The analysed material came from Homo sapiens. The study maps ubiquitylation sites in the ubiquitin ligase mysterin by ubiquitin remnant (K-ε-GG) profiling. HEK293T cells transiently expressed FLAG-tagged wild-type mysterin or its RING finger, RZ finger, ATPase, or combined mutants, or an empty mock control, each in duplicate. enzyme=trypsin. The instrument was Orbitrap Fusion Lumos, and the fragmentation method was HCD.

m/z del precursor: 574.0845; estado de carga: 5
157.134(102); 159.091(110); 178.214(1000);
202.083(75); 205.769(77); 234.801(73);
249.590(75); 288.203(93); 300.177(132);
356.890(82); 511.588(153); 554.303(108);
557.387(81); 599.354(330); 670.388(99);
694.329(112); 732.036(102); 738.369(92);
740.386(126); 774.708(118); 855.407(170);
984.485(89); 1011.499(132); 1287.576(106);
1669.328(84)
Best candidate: IGNSGVEEIK[GG]GHPFFEGVDWEHIR
Assignment confidence: probable
Modifications: a diglycine remnant of ubiquitin on K10 | Molecular formula: C129H188N36O39 | Calculated monoisotopic mass: 2865.3834 Da | Source protein: Serine/threonine-protein kinase 38-like (STK38L, Q9Y2H1) | Location: 369-392 | Precursor neutral mass: 2865.386 Da
Fragment ions: 855.407 y6 | 1011.499 y8 | 740.386 y5 | 159.091 immonium W | 554.303 y4 | 288.203 y2 | 984.485 y15²⁺